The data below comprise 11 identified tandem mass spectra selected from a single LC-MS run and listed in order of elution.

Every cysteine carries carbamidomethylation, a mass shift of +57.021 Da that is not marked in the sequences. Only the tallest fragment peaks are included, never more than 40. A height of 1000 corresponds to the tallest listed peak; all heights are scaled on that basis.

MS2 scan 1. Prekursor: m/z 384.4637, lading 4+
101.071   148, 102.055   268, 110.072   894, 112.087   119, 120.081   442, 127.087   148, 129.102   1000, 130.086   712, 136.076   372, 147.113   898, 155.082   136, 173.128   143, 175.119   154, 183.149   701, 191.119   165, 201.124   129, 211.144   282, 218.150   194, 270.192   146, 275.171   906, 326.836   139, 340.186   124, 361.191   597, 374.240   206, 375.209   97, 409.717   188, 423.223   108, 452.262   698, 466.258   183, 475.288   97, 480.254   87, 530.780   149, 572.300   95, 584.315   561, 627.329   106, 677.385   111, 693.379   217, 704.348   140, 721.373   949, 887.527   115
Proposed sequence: RLNAEHPIETVGAK
How sure: 0.99
Mods: none
Calculated monoisotopic mass: 1533.8263 Da
Explained intensity: 77%
Source protein: Ketol-acid reductoisomerase (NADP(+)) (ilvC, A0A177MXR0)
Assignments:
129.10 y1-H2O
721.37 b6
275.17 y3
147.11 y1
110.07 immonium H
130.09 y1-NH3
183.15 int. PI-CO
361.19 b6++
584.32 b5
211.14 int. PI
102.06 immonium E
693.38 a6
374.24 y4
218.15 y2
409.72 b7++
466.26 b8++
530.78 b9++
127.09 b2-NH3++
270.19 b2
704.35 b6-NH3
201.12 y2-NH3
340.19 int. PIE
112.09 immonium R-NH3
475.29 y5
572.30 b10-H2O++

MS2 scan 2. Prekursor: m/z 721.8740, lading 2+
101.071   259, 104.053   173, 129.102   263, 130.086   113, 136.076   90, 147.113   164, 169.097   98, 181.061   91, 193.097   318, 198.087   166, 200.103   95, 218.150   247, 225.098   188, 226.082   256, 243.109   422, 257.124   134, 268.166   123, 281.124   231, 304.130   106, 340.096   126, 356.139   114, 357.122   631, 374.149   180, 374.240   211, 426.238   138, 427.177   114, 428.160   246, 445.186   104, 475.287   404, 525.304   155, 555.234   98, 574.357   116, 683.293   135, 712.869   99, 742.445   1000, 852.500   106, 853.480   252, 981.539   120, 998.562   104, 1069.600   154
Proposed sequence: QNMAQQPAVTGVAK
How sure: 0.99
Mods: none
Calculated monoisotopic mass: 1441.7347 Da
Explained intensity: 86%
Assignments:
742.45 y8
357.12 b3-NH3
243.11 b2
475.29 y5
129.10 y1-H2O
101.07 a1
226.08 b2-NH3
853.48 y9-NH3
218.15 y2
428.16 b4-NH3
374.24 y4
225.10 b2-H2O
374.15 b3
104.05 immonium M
147.11 y1
525.30 int. PAVTGV
1069.60 y11
426.24 int. PAVTG
683.29 b6-H2O
257.12 int. QQ
268.17 int. PAV
981.54 y10-NH3
574.36 y6
356.14 b3-H2O
427.18 b4-H2O
130.09 y1-NH3
852.50 y9-H2O
998.56 y10
445.19 b4
712.87 precursor-H2O++
169.10 int. PA
555.23 b5-H2O
200.10 int. AQ

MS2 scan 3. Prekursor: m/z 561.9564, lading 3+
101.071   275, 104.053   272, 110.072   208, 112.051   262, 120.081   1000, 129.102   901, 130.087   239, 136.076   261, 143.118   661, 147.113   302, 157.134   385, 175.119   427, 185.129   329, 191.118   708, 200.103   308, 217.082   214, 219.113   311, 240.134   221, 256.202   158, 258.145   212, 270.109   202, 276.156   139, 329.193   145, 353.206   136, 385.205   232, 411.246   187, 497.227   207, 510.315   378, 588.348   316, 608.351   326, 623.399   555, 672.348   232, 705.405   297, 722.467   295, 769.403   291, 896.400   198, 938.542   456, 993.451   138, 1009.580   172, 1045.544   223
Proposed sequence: AFVEKPENPPVM(ox)PGR
How sure: 0.90
Mods: oxidation on M12
Calculated monoisotopic mass: 1682.8450 Da
Explained intensity: 36%
Assignments:
120.08 immonium F
191.12 a2
175.12 y1
608.35 y6-CH4SO
219.11 b2
705.41 y7-CH4SO
769.40 y7
104.05 immonium M
672.35 y6
385.21 y7++
1045.54 y10-CH4SO
329.19 y3
353.21 y7-CH4SO++

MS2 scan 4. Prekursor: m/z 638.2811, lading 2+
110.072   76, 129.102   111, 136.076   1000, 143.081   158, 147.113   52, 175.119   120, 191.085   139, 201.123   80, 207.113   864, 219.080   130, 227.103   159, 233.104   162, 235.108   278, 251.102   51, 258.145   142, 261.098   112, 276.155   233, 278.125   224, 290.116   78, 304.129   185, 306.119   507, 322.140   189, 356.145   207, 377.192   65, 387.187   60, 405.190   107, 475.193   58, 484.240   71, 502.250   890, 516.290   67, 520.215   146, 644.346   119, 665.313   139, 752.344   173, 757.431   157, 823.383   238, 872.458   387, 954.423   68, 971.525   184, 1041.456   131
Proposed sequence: AYSMASYPEEK
How sure: 0.99
Mods: none
Calculated monoisotopic mass: 1274.5489 Da
Explained intensity: 67%
Assignments:
136.08 immonium Y
502.25 y4
207.11 a2
235.11 b2
823.38 y7
276.16 y2
356.15 int. PEE
322.14 b3
304.13 b3-H2O
752.34 y6
227.10 int. PE
258.15 y2-H2O
191.09 int. SM-CO
665.31 y5
1041.46 y9
219.08 int. SM
129.10 y1-H2O
290.12 int. SMA
484.24 y4-H2O
954.42 y8
387.19 y3-H2O
147.11 y1
251.10 int. YS

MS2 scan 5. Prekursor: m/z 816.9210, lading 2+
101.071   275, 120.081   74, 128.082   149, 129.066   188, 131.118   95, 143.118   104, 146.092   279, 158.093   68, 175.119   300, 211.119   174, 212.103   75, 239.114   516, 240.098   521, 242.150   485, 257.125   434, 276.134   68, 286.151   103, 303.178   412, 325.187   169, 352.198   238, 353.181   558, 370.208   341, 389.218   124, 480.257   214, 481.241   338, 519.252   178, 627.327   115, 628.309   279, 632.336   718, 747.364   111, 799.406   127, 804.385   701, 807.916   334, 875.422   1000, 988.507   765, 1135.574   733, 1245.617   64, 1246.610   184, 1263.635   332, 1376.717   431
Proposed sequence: QQLQFLAGDISEQR
How sure: 0.99
Mods: none
Calculated monoisotopic mass: 1631.8267 Da
Explained intensity: 91%
Source protein: ATP-dependent zinc metalloprotease FtsH (ftsH, A0A177N3Q3)
Assignments:
875.42 y8
988.51 y9
1135.57 y10
632.34 y5
804.39 y7
353.18 b3-NH3
240.10 b2-NH3
239.11 b2-H2O
242.15 int. QL
257.13 b2
1376.72 y12
303.18 y2
370.21 b3
481.24 b4-NH3
807.92 precursor-H2O++
1263.64 y11
175.12 y1
628.31 b5-NH3
101.07 a1
352.20 b3-H2O
480.26 b4-H2O
129.07 int. AG
1246.61 y11-NH3
519.25 y4
389.22 int. LQF
627.33 b5-H2O
747.36 y6
286.15 y2-NH3
120.08 immonium F
276.13 int. QF
158.09 y1-NH3
1245.62 y11-H2O

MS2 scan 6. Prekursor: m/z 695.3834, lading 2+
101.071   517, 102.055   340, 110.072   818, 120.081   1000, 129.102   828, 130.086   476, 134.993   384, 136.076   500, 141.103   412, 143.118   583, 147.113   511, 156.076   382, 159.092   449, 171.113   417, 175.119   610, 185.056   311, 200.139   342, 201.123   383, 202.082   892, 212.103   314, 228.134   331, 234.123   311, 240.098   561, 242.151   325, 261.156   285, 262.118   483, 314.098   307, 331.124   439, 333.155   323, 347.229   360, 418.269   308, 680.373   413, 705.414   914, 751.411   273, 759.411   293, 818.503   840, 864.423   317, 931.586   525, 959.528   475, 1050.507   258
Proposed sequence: SNEQLLSSIASLK
How sure: 0.99
Mods: none
Calculated monoisotopic mass: 1388.7511 Da
Explained intensity: 40%
Assignments:
705.41 y7
202.08 b2
818.50 y8
129.10 y1-H2O
931.59 y9
101.07 immonium Q
147.11 y1
130.09 y1-NH3
331.12 b3
347.23 y3
102.06 immonium E
185.06 b2-NH3
418.27 y4
314.10 b3-NH3

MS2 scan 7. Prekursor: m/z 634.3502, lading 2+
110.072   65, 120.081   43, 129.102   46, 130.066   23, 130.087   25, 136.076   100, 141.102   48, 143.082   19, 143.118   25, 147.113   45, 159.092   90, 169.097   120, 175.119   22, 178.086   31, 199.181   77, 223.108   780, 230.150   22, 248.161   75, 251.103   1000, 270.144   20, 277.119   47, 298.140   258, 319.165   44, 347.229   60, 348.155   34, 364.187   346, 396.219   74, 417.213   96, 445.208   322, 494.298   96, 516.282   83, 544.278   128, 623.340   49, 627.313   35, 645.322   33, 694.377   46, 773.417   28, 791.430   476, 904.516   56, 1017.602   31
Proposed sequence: SYLIPAEFVTK
How sure: 0.99
Mods: none
Calculated monoisotopic mass: 1266.6860 Da
Explained intensity: 87%
Assignments:
251.10 b2
223.11 a2
791.43 y7
364.19 b3
445.21 int. PAEF
298.14 int. PAE
544.28 int. PAEFV
169.10 int. PA
136.08 immonium Y
494.30 y4
248.16 y2
396.22 y7++
347.23 y3
904.52 y8
623.34 y5
141.10 int. PA-CO
277.12 int. EF
129.10 y1-H2O
694.38 y6
147.11 y1
120.08 immonium F
348.16 int. AEF
645.32 int. PAEFVT
1017.60 y9
773.42 y7-H2O
130.09 y1-NH3
230.15 y2-H2O

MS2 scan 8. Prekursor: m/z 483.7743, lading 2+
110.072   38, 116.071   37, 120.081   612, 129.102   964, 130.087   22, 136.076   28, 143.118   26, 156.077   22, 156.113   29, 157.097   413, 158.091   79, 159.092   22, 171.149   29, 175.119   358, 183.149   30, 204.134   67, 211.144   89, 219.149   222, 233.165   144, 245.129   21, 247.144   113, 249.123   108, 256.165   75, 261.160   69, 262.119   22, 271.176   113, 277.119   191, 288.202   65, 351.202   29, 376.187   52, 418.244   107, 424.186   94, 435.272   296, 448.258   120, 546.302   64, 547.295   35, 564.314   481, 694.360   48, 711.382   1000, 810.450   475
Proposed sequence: GVVFEFLR
How sure: 0.99
Mods: none
Calculated monoisotopic mass: 965.5335 Da
Explained intensity: 90%
Source protein: Phenylalanine--tRNA ligase alpha subunit (pheS, A0A177N534)
Assignments:
711.38 y5
129.10 a2
120.08 immonium F
564.31 y4
810.45 y6
157.10 b2
175.12 y1
435.27 y3
219.15 int. VF-CO
277.12 int. FE
233.17 int. FL-CO
271.18 y2-NH3
247.14 int. VF
249.12 int. FE-CO
418.24 y3-NH3
424.19 int. FEF
158.09 y1-NH3
256.17 b3
261.16 int. FL
288.20 y2
546.30 y4-H2O
376.19 int. VFE
694.36 y5-NH3

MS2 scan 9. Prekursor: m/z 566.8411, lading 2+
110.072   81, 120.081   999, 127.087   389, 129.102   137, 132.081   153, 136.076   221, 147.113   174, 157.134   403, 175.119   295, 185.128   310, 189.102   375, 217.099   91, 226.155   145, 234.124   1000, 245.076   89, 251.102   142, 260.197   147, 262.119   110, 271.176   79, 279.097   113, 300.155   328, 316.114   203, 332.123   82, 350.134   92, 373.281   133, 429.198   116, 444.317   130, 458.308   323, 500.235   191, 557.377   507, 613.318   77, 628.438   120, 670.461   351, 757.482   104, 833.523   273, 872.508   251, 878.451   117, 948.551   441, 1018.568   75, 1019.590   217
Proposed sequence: LADYLVGLIR
How sure: 0.99
Mods: none
Calculated monoisotopic mass: 1131.6652 Da
Explained intensity: 40%
Assignments:
557.38 y5
948.55 y8
157.13 a2
670.46 y6
300.16 b3
458.31 y4
185.13 b2
175.12 y1
833.52 y7
136.08 immonium Y
1019.59 y9
350.13 int. ADY
271.18 y2-NH3

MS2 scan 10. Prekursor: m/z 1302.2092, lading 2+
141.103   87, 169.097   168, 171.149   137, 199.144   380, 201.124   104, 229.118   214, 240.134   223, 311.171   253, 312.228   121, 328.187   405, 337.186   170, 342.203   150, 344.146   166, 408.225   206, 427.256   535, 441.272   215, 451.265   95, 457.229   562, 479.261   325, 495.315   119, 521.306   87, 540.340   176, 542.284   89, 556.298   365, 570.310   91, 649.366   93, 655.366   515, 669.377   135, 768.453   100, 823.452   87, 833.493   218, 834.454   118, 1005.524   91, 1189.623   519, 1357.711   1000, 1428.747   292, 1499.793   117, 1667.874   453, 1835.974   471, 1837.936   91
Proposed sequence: VVLDIDLPAPAAAPAPSGDALQQFVK
How sure: 0.99
Mods: none
Calculated monoisotopic mass: 2602.4007 Da
Explained intensity: 89%
Source protein: Thiol:disulfide interchange protein DsbD (dsbD, A0A177NMC3)
Assignments:
1357.71 y13
457.23 int. LDID
427.26 b4
1189.62 y11
655.37 b6
1835.97 y19
1667.87 y17
328.19 int. VLD
199.14 b2
479.26 int. PAPAAA
1428.75 y14
311.17 int. APAA
240.13 int. APA
833.49 y7
441.27 int. VLDI
229.12 int. LD
408.23 int. PAPAA
540.34 b5
337.19 int. PAPA
169.10 int. PA
344.15 int. DID
342.20 int. LDI
171.15 a2
312.23 b3
834.45 y17++
1499.79 y15
201.12 int. LD-CO
768.45 b7
649.37 y5
1005.52 y9
521.31 y4
141.10 int. PA-CO

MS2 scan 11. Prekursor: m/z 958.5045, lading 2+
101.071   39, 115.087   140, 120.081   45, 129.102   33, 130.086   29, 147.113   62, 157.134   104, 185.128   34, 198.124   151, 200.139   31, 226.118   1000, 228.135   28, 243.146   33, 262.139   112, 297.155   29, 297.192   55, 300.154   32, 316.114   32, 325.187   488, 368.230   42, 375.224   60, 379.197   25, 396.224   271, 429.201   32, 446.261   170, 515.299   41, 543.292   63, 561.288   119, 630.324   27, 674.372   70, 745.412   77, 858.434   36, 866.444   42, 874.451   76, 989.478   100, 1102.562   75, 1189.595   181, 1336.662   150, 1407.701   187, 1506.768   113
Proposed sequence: AIPQVAFSLDEALDALDK
How sure: 0.99
Mods: none
Calculated monoisotopic mass: 1914.9939 Da
Explained intensity: 91%
Source protein: Glutamine synthetase (glnA, A0A291ILR8)
Assignments:
226.12 int. PQ
325.19 int. PQV
396.22 int. PQVA
1407.70 y13
1189.60 y11
446.26 y4
198.12 int. PQ-CO
1336.66 y12
561.29 y5
1506.77 y14
262.14 y2
157.13 a2
989.48 y9
745.41 y7
874.45 y8
1102.56 y10
674.37 y6
543.29 int. PQVAF
147.11 y1
375.22 y3
120.08 immonium F
866.44 y16++
101.07 immonium Q
185.13 b2
129.10 y1-H2O
316.11 int. DEA
429.20 int. LDEA
300.15 int. ALD
200.14 int. QV-CO
130.09 y1-NH3
228.14 int. QV
630.32 int. PQVAFS

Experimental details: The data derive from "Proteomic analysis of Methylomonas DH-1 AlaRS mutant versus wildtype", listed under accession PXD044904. The sample was prepared from Methylomonas sp. Sample details: strain: DH-1; material: cells; medium: nitrate mineral salts medium with 20% methane. Protease for the digest: trypsin. The spectra come from Q Exactive Plus, and fragmentation was by HCD.